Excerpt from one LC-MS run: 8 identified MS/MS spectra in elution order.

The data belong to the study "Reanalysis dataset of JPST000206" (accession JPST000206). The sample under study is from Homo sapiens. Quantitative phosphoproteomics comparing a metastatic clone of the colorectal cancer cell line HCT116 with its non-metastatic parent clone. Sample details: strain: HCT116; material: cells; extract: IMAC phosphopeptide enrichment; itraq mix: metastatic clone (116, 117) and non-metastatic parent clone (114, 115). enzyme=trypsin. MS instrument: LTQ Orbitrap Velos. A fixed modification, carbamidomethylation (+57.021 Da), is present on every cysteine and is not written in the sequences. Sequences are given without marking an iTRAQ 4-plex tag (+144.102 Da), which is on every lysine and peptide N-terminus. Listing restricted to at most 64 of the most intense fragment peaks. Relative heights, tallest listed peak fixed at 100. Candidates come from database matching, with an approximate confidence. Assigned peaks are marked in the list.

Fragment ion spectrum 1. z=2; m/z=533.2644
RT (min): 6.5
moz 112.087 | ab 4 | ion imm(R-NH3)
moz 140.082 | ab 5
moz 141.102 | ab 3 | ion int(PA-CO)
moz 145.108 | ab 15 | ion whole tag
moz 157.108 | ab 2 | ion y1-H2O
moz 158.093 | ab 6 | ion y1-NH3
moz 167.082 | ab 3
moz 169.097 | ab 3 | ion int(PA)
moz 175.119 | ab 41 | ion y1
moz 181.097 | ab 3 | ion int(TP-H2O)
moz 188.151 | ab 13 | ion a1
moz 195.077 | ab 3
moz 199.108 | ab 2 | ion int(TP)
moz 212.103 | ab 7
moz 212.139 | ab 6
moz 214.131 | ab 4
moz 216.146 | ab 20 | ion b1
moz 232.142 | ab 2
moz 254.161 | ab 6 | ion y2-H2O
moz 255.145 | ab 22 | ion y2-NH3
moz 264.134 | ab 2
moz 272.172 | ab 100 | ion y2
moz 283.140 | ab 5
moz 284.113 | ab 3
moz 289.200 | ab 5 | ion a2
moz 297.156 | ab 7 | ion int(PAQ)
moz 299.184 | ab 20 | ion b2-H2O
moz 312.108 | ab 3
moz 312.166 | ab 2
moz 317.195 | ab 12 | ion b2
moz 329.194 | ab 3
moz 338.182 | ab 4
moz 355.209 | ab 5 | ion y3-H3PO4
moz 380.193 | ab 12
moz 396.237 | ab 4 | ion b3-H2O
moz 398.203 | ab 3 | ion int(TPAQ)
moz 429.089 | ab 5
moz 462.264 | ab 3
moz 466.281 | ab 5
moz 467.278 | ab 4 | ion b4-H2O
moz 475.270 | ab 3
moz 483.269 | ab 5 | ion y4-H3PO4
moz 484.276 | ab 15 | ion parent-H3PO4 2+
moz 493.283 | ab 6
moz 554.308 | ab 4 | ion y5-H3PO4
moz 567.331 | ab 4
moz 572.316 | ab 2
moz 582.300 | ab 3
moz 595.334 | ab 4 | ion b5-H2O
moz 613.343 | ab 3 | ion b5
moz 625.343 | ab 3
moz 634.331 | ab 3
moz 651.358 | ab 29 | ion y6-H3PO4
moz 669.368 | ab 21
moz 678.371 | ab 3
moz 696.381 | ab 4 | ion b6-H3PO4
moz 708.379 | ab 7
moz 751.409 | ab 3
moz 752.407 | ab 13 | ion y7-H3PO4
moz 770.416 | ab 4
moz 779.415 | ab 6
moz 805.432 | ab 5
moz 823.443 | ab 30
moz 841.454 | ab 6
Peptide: ATPAQT(ph)PR
Assignment confidence: 90%
Other possibilities: AT(ph)PAQTPR (prob. 10%)
Modifications: phosphorylation on T6
Mass error: +0.5 ppm
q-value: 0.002

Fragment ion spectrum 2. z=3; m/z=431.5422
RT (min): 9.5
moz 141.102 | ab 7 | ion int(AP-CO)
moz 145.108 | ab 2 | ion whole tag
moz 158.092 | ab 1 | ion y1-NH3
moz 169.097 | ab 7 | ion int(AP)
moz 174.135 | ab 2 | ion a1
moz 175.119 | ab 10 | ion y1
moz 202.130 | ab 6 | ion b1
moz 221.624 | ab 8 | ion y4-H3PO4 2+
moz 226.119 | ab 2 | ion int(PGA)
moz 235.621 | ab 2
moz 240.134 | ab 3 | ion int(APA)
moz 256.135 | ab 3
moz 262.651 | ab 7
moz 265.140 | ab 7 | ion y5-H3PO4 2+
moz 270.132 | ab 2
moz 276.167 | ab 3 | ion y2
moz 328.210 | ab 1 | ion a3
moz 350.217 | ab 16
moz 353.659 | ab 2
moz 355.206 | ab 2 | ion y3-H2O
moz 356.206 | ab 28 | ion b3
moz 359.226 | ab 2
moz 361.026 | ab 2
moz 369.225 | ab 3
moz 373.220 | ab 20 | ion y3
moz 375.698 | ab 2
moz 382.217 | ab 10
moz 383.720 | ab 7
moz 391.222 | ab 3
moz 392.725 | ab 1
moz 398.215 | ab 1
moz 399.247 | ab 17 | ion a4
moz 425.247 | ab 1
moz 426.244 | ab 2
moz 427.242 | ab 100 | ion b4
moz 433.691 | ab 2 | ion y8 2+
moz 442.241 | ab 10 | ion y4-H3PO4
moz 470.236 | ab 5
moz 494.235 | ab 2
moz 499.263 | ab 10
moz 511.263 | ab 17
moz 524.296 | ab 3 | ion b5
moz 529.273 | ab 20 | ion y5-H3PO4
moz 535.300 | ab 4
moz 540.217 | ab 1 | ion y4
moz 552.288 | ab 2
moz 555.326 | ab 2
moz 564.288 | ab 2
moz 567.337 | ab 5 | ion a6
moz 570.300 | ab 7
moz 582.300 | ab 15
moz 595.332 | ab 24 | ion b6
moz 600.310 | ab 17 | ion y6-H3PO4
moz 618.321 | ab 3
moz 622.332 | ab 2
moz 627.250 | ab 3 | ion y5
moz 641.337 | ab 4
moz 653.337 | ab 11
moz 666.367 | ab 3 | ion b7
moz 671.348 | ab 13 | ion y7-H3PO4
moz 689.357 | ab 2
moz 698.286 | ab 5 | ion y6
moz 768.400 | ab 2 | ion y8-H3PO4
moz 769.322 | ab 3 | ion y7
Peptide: GPGAPAASS(ph)PTR
Assignment confidence: 98%
Modifications: phosphorylation on S9
Mass error: +0.3 ppm
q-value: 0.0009

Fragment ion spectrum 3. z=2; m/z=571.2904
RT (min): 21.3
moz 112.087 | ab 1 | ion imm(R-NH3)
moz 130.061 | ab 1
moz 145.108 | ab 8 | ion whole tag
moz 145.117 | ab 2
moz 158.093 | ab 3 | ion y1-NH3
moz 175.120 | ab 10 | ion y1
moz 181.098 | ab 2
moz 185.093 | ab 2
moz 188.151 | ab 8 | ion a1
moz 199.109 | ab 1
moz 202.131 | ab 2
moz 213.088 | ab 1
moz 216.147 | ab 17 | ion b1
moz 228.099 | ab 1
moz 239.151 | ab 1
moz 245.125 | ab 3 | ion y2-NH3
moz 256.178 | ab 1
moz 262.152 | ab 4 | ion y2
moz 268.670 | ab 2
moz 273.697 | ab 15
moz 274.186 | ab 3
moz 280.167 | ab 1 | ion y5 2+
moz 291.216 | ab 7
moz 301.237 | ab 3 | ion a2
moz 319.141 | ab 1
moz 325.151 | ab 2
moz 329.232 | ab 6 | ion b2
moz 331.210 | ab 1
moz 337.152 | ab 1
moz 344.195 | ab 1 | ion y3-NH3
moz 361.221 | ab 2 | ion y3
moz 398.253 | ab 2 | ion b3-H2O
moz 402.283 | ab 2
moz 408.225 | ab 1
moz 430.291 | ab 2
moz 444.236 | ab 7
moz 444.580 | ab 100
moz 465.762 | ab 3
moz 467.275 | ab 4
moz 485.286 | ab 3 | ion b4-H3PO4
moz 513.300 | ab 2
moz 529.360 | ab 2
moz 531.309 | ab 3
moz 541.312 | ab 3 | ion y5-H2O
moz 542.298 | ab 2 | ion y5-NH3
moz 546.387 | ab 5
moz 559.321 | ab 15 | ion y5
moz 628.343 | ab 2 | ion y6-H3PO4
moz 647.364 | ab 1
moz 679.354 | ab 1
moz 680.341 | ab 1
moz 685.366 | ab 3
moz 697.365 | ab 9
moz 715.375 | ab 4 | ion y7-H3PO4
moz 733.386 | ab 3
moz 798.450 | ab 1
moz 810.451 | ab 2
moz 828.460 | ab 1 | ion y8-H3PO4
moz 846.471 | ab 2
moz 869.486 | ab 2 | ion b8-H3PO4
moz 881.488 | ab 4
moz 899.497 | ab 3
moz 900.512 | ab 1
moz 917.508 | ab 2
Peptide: AISS(ph)PTVSR
Assignment confidence: 85%
Other possibilities: AIS(ph)SPTVSR (prob. 15%)
Modifications: phosphorylation on S4
Mass error: +0.1 ppm

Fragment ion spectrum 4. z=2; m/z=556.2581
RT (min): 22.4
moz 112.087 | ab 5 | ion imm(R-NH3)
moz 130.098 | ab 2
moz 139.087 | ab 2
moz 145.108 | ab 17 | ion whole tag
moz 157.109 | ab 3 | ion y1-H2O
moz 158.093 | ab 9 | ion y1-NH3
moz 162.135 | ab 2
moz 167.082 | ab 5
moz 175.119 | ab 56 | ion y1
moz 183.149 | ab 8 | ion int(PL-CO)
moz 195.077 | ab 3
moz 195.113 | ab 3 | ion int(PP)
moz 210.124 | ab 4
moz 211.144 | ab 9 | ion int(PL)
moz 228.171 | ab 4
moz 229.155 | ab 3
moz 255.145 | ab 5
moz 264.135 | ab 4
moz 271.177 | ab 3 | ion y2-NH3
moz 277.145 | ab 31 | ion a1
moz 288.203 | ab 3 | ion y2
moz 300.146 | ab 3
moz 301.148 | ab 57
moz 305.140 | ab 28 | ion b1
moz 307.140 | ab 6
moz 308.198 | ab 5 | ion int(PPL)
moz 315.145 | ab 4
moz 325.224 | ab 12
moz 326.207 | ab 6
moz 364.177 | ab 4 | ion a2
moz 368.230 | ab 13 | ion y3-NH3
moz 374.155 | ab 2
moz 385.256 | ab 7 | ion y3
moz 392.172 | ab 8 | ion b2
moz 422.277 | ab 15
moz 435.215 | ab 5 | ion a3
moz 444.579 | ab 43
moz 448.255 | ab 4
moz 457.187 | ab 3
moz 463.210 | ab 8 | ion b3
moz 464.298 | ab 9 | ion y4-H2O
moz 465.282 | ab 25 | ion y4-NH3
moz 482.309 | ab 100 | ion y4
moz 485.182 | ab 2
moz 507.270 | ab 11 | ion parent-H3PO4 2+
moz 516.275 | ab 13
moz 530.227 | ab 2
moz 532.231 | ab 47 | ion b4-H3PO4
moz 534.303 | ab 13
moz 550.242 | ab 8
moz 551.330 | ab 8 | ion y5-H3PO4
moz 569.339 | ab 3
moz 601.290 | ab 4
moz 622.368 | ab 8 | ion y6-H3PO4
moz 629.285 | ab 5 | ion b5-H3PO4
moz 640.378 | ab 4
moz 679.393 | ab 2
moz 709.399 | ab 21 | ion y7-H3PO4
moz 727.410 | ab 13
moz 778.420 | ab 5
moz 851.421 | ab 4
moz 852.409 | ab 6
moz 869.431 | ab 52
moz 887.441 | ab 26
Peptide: CSAS(ph)PPLR
Assignment confidence: 99%
Modifications: phosphorylation on S4
Mass error: +0.1 ppm
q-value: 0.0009

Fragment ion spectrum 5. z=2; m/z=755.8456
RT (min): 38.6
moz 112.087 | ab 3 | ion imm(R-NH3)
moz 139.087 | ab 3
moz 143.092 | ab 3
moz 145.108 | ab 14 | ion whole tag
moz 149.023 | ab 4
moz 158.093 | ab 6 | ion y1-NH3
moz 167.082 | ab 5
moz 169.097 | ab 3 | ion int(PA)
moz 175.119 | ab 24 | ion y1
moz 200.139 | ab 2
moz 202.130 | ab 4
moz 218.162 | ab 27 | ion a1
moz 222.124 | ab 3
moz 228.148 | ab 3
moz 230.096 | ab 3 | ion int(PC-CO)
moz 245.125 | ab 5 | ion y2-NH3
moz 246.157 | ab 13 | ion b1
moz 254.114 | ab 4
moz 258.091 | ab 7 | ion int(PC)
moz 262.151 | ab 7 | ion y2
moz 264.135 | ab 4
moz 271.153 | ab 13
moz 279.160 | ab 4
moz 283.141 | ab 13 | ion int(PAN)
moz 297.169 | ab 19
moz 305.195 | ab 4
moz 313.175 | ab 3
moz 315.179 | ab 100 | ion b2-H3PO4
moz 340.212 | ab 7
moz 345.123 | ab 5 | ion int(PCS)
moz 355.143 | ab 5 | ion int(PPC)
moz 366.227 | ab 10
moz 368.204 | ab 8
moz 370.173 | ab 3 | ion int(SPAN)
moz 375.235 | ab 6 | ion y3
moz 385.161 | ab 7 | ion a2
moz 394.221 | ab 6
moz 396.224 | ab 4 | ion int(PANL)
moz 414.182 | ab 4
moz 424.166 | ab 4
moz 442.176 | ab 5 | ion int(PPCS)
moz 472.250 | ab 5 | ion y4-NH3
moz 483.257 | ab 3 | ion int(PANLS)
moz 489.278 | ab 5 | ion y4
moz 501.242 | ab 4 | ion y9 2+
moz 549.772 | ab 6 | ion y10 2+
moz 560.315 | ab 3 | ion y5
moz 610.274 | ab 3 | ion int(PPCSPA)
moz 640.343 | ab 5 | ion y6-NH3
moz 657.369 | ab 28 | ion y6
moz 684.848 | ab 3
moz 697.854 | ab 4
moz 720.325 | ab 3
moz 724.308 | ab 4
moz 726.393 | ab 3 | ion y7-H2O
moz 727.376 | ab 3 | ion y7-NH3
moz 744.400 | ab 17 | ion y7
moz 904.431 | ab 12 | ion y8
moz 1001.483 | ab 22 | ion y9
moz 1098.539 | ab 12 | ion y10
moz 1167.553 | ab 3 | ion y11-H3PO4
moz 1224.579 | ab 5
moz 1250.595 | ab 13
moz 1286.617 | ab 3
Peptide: TS(ph)PPCSPANLSR
Assignment confidence: 98%
Modifications: phosphorylation on S2
Mass error: -0.2 ppm
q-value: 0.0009

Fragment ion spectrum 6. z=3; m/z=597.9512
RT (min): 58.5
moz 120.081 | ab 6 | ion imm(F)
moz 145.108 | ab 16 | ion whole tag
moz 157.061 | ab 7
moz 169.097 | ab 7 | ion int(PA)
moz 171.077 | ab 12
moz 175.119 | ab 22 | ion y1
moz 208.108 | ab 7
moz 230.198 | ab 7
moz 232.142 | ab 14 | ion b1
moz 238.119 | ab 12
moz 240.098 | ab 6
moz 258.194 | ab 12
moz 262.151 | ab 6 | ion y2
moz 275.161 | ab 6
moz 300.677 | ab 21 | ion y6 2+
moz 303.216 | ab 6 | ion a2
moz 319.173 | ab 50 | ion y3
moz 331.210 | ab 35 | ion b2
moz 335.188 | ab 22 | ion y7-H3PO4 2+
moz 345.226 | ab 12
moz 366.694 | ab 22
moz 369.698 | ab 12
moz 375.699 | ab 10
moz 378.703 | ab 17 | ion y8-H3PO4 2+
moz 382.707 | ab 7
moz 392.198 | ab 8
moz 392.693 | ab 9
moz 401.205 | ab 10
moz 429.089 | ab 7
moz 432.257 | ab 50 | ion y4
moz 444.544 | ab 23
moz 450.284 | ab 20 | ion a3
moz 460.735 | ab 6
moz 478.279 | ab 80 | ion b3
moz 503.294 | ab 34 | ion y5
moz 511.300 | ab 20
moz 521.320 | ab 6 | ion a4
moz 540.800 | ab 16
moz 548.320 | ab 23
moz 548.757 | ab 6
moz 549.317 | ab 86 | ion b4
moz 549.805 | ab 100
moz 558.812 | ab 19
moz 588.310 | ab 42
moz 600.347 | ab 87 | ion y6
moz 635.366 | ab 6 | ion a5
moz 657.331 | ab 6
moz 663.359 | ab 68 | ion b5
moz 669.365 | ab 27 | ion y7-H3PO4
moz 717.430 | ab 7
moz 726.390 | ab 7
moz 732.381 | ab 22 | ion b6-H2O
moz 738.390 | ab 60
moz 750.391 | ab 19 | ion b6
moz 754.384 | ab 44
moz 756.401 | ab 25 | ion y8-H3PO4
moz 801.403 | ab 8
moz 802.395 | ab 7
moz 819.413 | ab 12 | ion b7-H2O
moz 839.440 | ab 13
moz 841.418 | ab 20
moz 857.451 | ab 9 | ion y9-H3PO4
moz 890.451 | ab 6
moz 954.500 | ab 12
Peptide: SVFANSSTSS(ph)PALGSR
Assignment confidence: 98%
Modifications: phosphorylation on S10
Mass error: -0.2 ppm

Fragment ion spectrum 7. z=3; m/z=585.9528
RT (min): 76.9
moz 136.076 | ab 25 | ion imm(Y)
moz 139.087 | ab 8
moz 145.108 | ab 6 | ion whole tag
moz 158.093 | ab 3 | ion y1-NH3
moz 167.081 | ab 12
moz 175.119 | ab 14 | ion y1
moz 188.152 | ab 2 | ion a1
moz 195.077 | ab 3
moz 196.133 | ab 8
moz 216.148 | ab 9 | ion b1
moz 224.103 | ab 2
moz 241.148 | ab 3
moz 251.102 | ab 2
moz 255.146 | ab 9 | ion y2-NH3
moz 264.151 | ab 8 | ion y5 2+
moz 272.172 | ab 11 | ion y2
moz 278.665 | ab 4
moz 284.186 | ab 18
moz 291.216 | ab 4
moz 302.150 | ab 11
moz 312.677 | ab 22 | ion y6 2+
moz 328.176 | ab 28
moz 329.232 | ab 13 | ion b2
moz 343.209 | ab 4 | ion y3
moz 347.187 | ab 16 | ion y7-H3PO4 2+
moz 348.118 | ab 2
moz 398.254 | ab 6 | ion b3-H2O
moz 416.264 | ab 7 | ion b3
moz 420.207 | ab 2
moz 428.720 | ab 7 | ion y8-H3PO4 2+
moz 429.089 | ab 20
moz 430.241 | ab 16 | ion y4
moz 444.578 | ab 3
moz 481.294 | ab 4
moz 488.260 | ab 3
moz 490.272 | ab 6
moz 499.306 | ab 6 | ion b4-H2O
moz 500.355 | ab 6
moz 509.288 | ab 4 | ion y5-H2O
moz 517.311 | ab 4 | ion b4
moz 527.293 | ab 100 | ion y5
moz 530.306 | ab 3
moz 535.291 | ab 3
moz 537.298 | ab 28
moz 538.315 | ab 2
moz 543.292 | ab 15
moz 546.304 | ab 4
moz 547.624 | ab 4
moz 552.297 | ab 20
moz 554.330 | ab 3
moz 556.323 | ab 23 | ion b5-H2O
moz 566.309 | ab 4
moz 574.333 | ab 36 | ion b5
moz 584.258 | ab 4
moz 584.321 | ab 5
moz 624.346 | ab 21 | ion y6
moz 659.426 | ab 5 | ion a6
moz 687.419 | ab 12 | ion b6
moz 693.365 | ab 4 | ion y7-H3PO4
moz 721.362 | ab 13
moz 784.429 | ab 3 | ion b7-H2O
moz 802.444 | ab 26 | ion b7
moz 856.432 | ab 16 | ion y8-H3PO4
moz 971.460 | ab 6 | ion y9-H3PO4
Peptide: ALSTGLDYS(ph)PPSAPR
Assignment confidence: 99%
Modifications: phosphorylation on S9
Mass error: +0.2 ppm
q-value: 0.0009

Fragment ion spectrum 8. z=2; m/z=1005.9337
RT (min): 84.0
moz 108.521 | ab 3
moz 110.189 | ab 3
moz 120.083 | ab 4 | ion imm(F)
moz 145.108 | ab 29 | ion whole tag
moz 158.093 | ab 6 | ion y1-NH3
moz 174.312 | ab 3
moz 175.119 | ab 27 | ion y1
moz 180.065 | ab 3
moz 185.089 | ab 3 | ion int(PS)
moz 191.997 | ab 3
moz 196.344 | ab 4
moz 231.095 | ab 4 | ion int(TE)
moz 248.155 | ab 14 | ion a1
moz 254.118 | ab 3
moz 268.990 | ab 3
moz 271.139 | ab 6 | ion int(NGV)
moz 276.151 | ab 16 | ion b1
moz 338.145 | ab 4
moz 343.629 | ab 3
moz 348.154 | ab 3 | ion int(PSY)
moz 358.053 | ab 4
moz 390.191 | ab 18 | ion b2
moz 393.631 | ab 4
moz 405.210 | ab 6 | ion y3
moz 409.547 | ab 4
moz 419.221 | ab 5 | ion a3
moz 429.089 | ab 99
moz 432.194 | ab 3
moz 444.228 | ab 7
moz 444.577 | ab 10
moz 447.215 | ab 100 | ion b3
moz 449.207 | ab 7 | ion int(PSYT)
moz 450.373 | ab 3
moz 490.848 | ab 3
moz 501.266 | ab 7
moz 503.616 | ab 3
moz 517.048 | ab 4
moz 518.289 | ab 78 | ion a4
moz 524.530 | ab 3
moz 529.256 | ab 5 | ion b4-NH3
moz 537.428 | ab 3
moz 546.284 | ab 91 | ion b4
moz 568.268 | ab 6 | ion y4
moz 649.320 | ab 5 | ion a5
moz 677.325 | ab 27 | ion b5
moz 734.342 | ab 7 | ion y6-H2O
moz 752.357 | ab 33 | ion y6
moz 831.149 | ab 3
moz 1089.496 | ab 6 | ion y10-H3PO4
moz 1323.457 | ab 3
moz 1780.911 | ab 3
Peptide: MNGVMFPGNS(ph)PSYTER
Assignment confidence: 98%
Modifications: phosphorylation on S10
Mass error: +1.5 ppm
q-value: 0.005